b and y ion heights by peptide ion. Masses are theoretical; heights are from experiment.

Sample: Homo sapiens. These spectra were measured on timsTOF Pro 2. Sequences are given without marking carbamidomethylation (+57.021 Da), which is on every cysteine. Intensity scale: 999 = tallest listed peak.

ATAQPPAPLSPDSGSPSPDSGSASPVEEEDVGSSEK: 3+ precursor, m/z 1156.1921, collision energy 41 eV
  372.1878=588 b4
  469.2405=711 b5
  507.2409=962 y5
  637.3304=821 b7
  652.7963=999 y12++
  721.3363=116 y7
  775.3469=380 y15++
  847.4672=417 b9
  934.4993=319 b10
  953.4135=711 y19++
  1045.4558=423 y21++
  1088.9718=362 y22++
  1108.4641=533 y10
  1267.0385=656 y26++
  1304.5852=233 y12
  1310.5544=539 y27++
  1377.6644=227 b15
  1391.6173=319 y13
  1415.6229=711 y29++
  1549.6864=552 y15

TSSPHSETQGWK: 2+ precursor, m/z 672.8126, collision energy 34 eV
  510.2307=547 b5
  619.3198=460 y5
  748.3624=495 y6
  835.3945=999 y7
  955.4116=695 b9
  972.4534=573 y8
  1012.4330=96 b10
  1069.5061=834 y9
  1198.5123=513 b11

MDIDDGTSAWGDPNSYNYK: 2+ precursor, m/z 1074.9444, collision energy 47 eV
  424.2191=569 y3
  475.1857=678 b4
  587.2824=270 y4
  590.2126=591 b5
  647.2341=700 b6
  674.3144=474 y5
  835.3138=999 b8
  885.4101=547 y7
  906.3510=416 b9
  1000.4371=438 y8
  1057.4585=503 y9
  1092.4303=984 b10
  1149.4517=299 b11
  1243.5378=452 y10
  1264.4786=583 b12
  1401.6069=510 y12

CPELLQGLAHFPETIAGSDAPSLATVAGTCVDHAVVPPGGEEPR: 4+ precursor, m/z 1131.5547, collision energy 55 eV
  387.1333=599 b3
  500.2173=599 b4
  560.2844=889 b10++
  587.2784=220 y5
  613.3014=523 b5
  741.3526=834 y7
  741.3600=834 b6
  798.3815=351 b7
  838.4053=620 y8
  853.9322=538 b15++
  888.9203=827 y17++
  889.4507=400 b16++
  911.4655=551 b8
  937.4738=393 y9
  1018.9910=999 b19++
  1107.5793=62 y11
  1208.5999=737 y24++
  1244.1184=83 y25++
  1244.6382=627 y12
  1373.6587=193 y28++
  1374.1891=393 b27++

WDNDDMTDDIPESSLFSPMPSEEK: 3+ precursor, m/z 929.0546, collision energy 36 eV
  409.1917=701 y7++
  452.7077=611 y8++
  589.2828=318 y5
  646.2103=999 b5
  777.2509=172 b6
  782.8636=596 y14++
  817.3760=777 y7
  878.2985=298 b7
  904.4081=504 y8
  1004.9564=812 y18++
  1051.4764=414 y9
  1108.3524=439 b9
  1164.5605=202 y10
  1221.4364=545 b10
  1338.6246=267 y12
  1447.5319=111 b12
  1467.6672=282 y13

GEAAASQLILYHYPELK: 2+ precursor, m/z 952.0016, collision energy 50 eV
  187.0713=863 b2
  258.1085=349 b3
  329.1456=206 b4
  400.1827=40 b5
  486.2922=999 y4
  487.2147=760 b6
  615.2733=209 b7
  649.3555=687 y5
  728.3574=661 b8
  786.4145=397 y6
  841.4414=386 b9
  949.4778=400 y7
  1062.5619=33 y8
  1117.5887=209 b11
  1175.6459=224 y9
  1254.6477=349 b12
  1288.7300=283 y10
  1416.7886=129 y11
  1574.8577=345 y13

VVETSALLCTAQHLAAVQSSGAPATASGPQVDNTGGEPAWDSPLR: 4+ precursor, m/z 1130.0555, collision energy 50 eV
  199.1441=941 b2
  385.2558=528 y3
  429.2344=500 b4
  472.2878=539 y4
  587.3035=672 b6
  587.3148=689 y5
  643.3122=614 y12++
  700.3337=235 y13++
  700.3876=126 b7
  705.8560=775 b13++
  773.3940=390 y6
  797.9165=678 b15++
  807.3813=339 y15++
  813.4716=591 b8
  833.4351=574 b16++
  882.9693=368 b17++
  919.9370=999 y17++
  941.4839=597 y8
  946.9986=603 b18++
  948.4478=603 y18++
  991.9637=580 y19++
  1070.5265=368 y9
  1098.0599=103 b22++
  1162.0511=867 y23++
  1184.5695=746 y11
  1285.6172=356 y12
  1399.6600=161 y13
  1410.7046=505 b13
  1514.6870=132 y14
  1613.7554=63 y15

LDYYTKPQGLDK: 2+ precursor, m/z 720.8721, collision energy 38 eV
  560.3038=999 y5
  656.2926=483 b5
  657.3566=385 y6
  785.4516=778 y7
  886.4993=958 y8
  1049.5626=778 y9
  1212.6260=467 y10

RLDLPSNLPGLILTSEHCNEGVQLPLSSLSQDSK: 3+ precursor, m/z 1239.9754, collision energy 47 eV
  532.2984=630 b10++
  909.5153=439 b8
  1006.5680=592 b9
  1061.5474=706 y10
  1174.6313=681 y11
  1208.6180=592 b22++
  1272.6473=999 b23++
  1503.8893=516 b14

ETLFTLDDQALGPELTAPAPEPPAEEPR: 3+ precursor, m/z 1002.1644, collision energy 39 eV
  344.1816=999 b3
  511.2511=815 y9++
  595.2960=839 y11++
  795.3995=431 y7
  820.4087=80 b7
  850.9282=759 y16++
  1021.4949=488 y9
  1063.4943=631 b9
  1189.5848=160 y11
  1247.6154=320 b11